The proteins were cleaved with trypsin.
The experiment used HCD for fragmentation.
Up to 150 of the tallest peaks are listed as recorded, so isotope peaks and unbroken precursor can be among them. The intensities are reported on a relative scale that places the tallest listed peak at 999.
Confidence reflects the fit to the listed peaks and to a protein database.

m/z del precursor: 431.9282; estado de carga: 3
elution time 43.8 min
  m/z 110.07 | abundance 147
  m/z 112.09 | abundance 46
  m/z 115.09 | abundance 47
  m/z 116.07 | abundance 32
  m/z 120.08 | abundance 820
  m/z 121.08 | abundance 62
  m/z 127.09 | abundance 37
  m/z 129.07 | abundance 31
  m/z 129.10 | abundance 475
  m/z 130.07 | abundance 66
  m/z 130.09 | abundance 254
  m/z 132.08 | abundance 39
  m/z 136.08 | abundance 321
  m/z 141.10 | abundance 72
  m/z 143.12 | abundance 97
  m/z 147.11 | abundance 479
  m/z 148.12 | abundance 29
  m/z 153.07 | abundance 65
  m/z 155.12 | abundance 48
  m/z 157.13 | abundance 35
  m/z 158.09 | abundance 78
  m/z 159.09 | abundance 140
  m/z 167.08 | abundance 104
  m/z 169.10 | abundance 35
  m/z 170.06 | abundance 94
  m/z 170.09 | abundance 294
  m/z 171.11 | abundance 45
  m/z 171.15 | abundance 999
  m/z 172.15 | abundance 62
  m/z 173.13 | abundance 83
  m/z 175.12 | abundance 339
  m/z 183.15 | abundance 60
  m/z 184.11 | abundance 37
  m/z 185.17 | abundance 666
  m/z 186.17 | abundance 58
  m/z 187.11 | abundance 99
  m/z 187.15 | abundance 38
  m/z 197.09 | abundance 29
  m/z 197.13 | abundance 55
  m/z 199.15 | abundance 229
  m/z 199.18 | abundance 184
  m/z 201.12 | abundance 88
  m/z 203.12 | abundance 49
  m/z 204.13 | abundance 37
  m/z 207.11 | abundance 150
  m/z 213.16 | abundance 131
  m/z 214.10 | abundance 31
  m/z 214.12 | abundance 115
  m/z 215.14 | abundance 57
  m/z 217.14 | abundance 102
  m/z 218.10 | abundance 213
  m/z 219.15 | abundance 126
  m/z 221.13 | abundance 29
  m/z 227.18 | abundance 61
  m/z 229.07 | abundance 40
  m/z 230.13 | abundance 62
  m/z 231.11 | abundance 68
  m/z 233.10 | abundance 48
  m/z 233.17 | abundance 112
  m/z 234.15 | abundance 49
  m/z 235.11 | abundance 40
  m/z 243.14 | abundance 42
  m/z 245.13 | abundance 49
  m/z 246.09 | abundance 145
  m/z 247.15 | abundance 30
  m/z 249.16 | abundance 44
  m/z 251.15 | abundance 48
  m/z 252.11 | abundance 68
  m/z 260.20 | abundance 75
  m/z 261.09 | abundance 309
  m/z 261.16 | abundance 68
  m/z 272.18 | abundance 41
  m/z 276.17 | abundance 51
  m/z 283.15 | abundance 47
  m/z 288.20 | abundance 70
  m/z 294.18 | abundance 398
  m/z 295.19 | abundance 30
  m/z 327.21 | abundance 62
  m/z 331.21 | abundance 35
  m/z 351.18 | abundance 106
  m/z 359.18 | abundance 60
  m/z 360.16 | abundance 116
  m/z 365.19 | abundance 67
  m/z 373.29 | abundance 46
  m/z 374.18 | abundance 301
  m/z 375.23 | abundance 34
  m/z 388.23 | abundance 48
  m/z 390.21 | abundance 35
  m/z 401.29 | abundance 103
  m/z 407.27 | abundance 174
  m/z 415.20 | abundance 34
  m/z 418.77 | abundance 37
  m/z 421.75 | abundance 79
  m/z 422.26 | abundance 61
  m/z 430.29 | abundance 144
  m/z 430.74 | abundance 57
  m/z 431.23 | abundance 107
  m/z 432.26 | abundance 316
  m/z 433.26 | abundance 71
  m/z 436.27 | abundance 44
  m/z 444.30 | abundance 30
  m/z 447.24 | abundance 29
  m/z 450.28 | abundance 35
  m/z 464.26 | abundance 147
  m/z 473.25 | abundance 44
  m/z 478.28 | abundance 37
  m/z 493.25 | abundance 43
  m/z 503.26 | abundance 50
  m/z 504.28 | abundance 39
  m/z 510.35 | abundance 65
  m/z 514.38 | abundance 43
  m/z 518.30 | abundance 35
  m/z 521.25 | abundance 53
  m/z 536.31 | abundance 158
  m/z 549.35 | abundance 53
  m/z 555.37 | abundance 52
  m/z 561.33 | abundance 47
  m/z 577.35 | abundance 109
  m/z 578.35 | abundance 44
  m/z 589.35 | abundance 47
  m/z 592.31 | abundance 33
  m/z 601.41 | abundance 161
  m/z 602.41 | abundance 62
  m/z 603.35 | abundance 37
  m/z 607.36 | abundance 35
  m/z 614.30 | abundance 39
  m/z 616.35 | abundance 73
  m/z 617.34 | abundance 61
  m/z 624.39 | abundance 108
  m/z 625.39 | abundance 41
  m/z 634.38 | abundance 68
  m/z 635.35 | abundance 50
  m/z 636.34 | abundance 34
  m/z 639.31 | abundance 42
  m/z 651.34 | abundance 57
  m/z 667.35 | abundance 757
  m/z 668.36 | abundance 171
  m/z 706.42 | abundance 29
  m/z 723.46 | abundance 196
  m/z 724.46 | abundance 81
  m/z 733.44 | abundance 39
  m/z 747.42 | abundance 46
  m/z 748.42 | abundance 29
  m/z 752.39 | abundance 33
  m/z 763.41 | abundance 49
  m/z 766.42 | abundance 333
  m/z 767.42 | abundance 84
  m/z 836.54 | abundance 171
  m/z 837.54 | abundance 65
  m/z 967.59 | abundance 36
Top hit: LVNMLVNHILK (0.99)
Modified residues: none | Formula: C59H104N16O14S | Theoretical neutral mass: 1292.7639 Da | Precursor error: -0.8 ppm | Intensity explained: 23% | Cleavages seen: 9 of 10 | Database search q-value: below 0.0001 | Observed mass: 1292.763 Da
Matched peaks:
ion	m/z
y1	147.11
y2	260.20
y3	373.29
y3^2	187.15
y4	510.35
y5	624.39
y6	723.46
y7	836.54
y7^2	418.77
y8	967.59
b2	213.16
b3	327.21
y1-H2O	129.10
y1-NH3	130.09
y5-NH3	607.36
y6-NH3	706.42
b7-H2O	766.42
a2	185.17
H immonium	110.07
y1+i	148.12
a2+i	186.17
y5+i	625.39
y6+i	724.46
b7-H2O+i	767.42
y7+i	837.54